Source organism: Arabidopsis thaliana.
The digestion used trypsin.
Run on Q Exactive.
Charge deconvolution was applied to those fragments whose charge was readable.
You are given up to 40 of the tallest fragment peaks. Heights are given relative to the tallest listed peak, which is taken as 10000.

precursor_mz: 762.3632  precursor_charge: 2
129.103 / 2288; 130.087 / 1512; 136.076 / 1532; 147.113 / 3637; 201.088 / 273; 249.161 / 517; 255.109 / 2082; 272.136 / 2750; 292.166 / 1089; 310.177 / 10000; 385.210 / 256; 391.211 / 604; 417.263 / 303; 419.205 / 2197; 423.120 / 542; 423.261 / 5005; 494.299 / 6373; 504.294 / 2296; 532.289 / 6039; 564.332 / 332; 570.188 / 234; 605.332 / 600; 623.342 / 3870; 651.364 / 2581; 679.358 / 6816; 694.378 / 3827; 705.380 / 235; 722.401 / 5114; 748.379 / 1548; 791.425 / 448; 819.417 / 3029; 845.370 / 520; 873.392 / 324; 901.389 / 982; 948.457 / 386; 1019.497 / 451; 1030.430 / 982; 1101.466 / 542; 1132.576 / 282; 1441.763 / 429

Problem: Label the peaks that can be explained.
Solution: 129.103 = y1-H2O, 130.087 = y1-NH3, 136.076 = imm Y, 147.113 = y1, 201.088 = int AE, 255.109 = b2-NH3, 272.136 = b2, 292.166 = y2-H2O, 310.177 = y2, 385.210 = int AEAI, 391.211 = a3, 417.263 = int RFL, 419.205 = b3, 423.120 = int C[Trioxidation]AEA, 423.261 = y3, 494.299 = y4, 504.294 = a4, 532.289 = b4, 564.332 = int RFLF, 605.332 = y5-H2O, 623.342 = y5, 651.364 = a5, 679.358 = b5, 694.378 = y6, 845.370 = y7, 873.392 = a7, 901.389 = b7, 1030.430 = b8, 1101.466 = b9

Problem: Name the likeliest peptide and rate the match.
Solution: {"DRFLFC[Trioxidation]AEAIYK": "strong, 90%"}

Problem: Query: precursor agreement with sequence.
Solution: Calc. m/z 762.3636, error -0.5 ppm.